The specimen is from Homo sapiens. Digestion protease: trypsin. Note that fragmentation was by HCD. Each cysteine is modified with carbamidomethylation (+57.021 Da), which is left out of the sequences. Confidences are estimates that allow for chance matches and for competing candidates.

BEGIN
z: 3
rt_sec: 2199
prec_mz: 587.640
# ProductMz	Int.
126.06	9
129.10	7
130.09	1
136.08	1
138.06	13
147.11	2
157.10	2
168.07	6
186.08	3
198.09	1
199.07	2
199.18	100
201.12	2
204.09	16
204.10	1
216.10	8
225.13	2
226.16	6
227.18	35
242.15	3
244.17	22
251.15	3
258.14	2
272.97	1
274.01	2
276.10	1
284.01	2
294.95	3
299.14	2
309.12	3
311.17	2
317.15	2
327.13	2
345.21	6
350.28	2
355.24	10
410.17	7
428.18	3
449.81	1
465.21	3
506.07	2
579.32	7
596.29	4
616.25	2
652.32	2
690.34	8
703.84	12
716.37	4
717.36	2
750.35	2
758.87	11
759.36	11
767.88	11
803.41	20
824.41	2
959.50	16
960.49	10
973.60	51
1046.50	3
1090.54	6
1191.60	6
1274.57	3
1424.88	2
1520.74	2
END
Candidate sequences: {"LLQSQTMGVSHSFTPK": "confident"}
Chemical formula: C77H125N21O24S
Calculated monoisotopic mass: 1759.8927 Da
Protein match: Membrane-spanning 4-domains subfamily A member 7 (MS4A7, Q9GZW8)
Residues: 2-17
Order not shown by the fragments: S4-Q5, G8-V9, S12-F13
Marked peaks: y1 147.11 | y2 244.17 | y3 345.21 | y5 579.32 | y6 716.37 | y7 803.41 | y9 959.50 | y10 1090.54 | y11 1191.60 | y11²⁺ 596.29 | y13²⁺ 703.84 | y14²⁺ 767.88 | y15²⁺ 824.41 | b2 227.18 | b3 355.24 | y1-H2O 129.10 | y1-NH3 130.09 | y2-H2O 226.16 | y14-H2O²⁺ 758.87 | y14-NH3²⁺ 759.36 | a2 199.18 | internal GV 157.10 | internal QS-H2O 198.09 | internal QS 216.10 | internal LQ 242.15 | internal SQT-H2O 299.14 | internal SQT 317.15